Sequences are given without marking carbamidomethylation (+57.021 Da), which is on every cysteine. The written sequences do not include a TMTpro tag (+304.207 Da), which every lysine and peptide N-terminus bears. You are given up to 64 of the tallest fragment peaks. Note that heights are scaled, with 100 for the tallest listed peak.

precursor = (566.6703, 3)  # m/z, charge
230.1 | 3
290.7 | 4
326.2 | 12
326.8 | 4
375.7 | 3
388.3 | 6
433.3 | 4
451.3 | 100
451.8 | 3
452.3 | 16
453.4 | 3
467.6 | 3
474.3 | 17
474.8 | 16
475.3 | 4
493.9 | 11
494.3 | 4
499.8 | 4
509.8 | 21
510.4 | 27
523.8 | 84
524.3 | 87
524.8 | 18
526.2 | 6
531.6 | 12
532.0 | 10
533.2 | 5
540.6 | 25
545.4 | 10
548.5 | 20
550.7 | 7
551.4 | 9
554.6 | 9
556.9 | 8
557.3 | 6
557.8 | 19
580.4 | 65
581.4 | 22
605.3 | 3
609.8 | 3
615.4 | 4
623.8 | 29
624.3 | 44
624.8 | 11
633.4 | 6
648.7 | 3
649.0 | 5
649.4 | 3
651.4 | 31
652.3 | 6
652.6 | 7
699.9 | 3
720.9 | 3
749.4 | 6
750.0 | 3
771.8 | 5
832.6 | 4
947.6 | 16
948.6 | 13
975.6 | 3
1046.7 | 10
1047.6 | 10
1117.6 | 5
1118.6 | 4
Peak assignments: y1 (451.3) | y2 (548.5) | y6++ (474.8) | y7 (1047.6) | y7++ (524.3) | b4 (651.4) | b4++ (326.2) | b5++ (375.7) | b10++ (624.3) | y1-H2O (433.3) | b4-H2O (633.4) | b8-H2O++ (510.4) | b10-H2O++ (615.4) | b4 13C (652.3)
Proposed peptide: SDGSVSVTIPK - 35%

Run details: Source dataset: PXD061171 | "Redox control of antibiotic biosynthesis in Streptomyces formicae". Species of origin: Streptomyces formicae. Sample details: material: whole-cell biomass; medium: SFM agar; time: 5 days growth. The digest was prepared with trypsin. MS/MS on Orbitrap Eclipse, fragmentation by CID. Fragment m/z values are accurate only to about 0.5.